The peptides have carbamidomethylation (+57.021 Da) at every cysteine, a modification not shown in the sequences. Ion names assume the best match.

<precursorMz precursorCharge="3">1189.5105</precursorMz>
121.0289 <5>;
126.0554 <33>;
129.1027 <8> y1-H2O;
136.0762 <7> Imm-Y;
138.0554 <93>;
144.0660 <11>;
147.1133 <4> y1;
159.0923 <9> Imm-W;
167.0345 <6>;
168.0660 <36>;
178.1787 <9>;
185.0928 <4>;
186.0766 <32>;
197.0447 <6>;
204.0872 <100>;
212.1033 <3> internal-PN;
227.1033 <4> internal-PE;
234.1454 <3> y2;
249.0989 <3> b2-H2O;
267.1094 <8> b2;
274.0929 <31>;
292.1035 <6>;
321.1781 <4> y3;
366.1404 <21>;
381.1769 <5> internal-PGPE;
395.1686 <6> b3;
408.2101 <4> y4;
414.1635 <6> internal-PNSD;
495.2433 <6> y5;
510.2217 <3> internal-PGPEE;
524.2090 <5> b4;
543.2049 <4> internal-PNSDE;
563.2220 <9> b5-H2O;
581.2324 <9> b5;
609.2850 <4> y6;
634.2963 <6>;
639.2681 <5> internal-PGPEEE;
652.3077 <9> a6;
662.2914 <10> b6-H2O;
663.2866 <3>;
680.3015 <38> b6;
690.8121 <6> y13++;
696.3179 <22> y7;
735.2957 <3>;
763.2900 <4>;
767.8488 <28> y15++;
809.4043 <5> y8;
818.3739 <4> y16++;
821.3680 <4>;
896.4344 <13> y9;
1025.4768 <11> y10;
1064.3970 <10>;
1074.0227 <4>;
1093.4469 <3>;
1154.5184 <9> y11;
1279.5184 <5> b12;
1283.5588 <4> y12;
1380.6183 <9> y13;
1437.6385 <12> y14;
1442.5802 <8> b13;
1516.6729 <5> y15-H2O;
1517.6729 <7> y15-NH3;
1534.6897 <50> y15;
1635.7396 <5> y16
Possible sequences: {"EHQEGVPNSDEGYWDSTTPGPEEESISNSSSSK": "99%"}
PTMs: none
Formula: C147H216N40O64
Theoretical neutral mass: 3565.4877 Da
Precursor error: +6.2 ppm
Matched intensity: 47%
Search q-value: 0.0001
Neutral mass: 3565.510 Da

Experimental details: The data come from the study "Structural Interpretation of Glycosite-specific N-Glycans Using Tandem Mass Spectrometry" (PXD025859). Sample details: organism: Mus musculus; material: brain; treatment: untreated; extract: MAX glycopeptide enrichment. Digest: trypsin. Which instrument and fragmentation? Orbitrap Fusion Lumos and HCD.